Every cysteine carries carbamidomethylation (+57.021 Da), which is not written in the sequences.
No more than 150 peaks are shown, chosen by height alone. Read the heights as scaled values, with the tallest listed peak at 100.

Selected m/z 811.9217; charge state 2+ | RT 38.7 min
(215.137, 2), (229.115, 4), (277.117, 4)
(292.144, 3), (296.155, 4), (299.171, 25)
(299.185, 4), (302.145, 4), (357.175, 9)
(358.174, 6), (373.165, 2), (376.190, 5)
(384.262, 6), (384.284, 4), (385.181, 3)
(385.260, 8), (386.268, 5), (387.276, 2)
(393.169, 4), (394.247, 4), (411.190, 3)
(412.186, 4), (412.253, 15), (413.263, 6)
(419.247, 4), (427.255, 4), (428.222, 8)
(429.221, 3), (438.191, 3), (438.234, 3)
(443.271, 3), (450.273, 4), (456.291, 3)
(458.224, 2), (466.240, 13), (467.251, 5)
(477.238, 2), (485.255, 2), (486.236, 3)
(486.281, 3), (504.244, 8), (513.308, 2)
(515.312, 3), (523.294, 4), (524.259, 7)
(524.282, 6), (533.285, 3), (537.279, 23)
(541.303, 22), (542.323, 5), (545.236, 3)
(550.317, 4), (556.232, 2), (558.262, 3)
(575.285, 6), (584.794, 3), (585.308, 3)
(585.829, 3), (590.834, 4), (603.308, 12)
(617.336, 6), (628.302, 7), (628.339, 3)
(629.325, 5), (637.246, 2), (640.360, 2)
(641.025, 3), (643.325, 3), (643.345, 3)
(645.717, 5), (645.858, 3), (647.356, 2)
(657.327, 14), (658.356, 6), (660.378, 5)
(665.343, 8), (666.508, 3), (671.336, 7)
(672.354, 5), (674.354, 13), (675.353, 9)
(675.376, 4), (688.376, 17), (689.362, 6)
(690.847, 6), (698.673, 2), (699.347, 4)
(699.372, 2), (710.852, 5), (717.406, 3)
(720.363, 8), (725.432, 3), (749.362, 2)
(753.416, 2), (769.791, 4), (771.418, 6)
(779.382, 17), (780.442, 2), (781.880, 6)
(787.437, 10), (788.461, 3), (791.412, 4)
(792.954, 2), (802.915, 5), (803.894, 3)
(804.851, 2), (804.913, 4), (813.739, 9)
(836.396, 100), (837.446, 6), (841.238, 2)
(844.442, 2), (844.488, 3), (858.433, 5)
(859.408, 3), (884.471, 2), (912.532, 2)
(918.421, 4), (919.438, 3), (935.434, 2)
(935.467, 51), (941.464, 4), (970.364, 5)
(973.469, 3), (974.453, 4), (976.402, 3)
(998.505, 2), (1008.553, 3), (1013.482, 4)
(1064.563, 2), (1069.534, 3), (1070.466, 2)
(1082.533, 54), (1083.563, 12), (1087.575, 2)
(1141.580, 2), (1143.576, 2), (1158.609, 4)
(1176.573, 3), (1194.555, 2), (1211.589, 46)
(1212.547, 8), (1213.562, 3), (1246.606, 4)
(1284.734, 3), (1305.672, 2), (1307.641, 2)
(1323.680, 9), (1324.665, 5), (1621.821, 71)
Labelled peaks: 466.240 y4, 537.279 y5 +A, 665.343 y6 +Q, 779.382 y7 +N, 836.396 y8 +G, 935.467 y9 +V, 1082.533 y10 +F, 1211.589 y11 +E, 1324.665 y12 +I, 299.171 b3 +IAN, 412.253 b4 +I, 541.303 b5 +E, 688.376 b6 +F, 787.437 b7 +V, 844.442 b8 +G, 302.145 y3-NH3, 1194.555 y11-NH3, 1307.641 y12-NH3, 710.852 y13-H2O²⁺, 394.247 b4-H2O, 523.294 b5-H2O, 524.282 b5-NH3, 671.336 b6-NH3, 941.464 b9-NH3, 1069.534 b10-NH3, 384.262 a4, 802.915 p-H2O²⁺, 277.117 internal EF, 357.175 internal NIE, 504.244 internal NIEF
Peptide call: IANIEFVGNQAFSGR
Conf.: firm, 99%
Lower-ranked matches: none close
Mass error: +4.7 ppm; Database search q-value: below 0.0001; Taxon: Brucella abortus; Order not fixed by the main ion series: I1-N3, F12-R15

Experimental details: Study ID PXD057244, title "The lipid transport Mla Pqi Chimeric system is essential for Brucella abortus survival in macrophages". Sample origin: Brucella abortus. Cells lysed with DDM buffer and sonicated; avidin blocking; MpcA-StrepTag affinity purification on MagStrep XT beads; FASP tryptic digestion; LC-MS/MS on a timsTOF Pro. The sample: material: cell lysate; extract: Strep-tag affinity pull-down of MpcA (MagStrep XT beads). Digested with trypsin. Spectrometer: timsTOF Pro.